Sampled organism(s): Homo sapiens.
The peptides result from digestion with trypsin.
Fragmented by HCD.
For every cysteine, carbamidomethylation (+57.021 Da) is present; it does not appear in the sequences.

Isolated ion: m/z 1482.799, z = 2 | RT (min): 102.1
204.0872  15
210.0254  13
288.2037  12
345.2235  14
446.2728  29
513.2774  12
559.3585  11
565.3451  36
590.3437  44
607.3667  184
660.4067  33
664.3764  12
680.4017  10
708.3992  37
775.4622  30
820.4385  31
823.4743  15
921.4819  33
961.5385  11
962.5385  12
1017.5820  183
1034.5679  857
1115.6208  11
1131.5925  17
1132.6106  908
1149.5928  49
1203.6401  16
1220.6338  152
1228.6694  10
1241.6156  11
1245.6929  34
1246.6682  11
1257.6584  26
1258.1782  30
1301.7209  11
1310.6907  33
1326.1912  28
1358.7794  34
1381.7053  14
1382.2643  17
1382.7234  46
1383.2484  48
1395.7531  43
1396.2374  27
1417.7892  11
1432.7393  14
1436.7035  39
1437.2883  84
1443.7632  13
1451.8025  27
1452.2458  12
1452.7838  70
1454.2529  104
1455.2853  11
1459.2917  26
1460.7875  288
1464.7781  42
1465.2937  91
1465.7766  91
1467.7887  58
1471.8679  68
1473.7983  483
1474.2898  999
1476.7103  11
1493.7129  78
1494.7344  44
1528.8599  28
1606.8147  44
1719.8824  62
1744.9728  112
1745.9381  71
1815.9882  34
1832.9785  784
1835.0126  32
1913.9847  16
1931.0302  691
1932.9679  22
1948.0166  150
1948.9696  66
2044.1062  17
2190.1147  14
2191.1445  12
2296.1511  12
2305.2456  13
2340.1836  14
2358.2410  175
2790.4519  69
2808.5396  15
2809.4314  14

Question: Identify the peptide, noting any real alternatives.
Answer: LSLHRPALEDLLLGSEAN[Deamidated]LTCTLTGLR
Reliability: 99%

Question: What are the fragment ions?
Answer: 288.2037 (y2); 345.2235 (y3); 446.2728 (y4); 559.3585 (y5); 590.3437 (b5-NH3); 607.3667 (b5); 660.4067 (y6); 775.4622 (b7); 820.4385 (y7); 921.4819 (y8); 1017.5820 (b9); 1034.5679 (y9); 1131.5925 (y10-H2O); 1132.6106 (b10); 1149.5928 (y10); 1203.6401 (b22(2+)); 1220.6338 (y11); 1228.6694 (b11-NH3); 1245.6929 (b11); 1257.6584 (y23(2+)); 1310.6907 (b24(2+)); 1326.1912 (y24(2+)); 1358.7794 (b12); 1382.7234 (y25(2+)); 1395.7531 (b26(2+)); 1436.7035 (y13); 1471.8679 (b13); 1473.7983 (p-H2O(2+)); 1474.2898 (p-NH3(2+)); 1476.7103 (y14-NH3); 1493.7129 (y14); 1528.8599 (b14); 1606.8147 (y15); 1719.8824 (y16); 1744.9728 (b16); 1815.9882 (b17); 1832.9785 (y17); 1913.9847 (b18-NH3); 1931.0302 (b18); 1948.0166 (y18); 2044.1062 (b19); 2190.1147 (y20); 2340.1836 (y22-H2O); 2358.2410 (y22); 2790.4519 (b26)

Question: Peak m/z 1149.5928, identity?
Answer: The ion y10 accounts for m/z 1149.5928: the last 10 residues (NLTCTLTGLR), charge 1+.